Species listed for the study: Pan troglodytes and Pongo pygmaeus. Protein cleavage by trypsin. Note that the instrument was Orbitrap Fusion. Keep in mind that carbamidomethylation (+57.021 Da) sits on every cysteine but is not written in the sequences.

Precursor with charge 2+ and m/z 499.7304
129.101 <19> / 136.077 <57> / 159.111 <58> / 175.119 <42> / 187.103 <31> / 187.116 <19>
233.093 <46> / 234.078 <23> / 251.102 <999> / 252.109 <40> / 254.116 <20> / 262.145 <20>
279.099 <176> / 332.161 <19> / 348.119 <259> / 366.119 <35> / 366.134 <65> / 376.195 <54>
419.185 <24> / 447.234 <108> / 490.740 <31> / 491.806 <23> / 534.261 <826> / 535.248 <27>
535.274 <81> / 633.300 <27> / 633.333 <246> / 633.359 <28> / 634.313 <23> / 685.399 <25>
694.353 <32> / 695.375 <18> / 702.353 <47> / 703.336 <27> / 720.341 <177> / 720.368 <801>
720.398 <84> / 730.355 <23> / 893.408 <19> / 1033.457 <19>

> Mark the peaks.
{"251.10": "a2", "534.26": "y5", "720.37": "y7", "348.12": "b3-H2O", "633.33": "y6", "279.10": "b2", "447.23": "y4", "366.13": "b3", "136.08": "imm. Y", "376.20": "y3", "702.35": "y7-H2O", "175.12": "y1", "703.34": "y7-NH3"}

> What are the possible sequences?
#1 DYSVSANSR	very high, 99%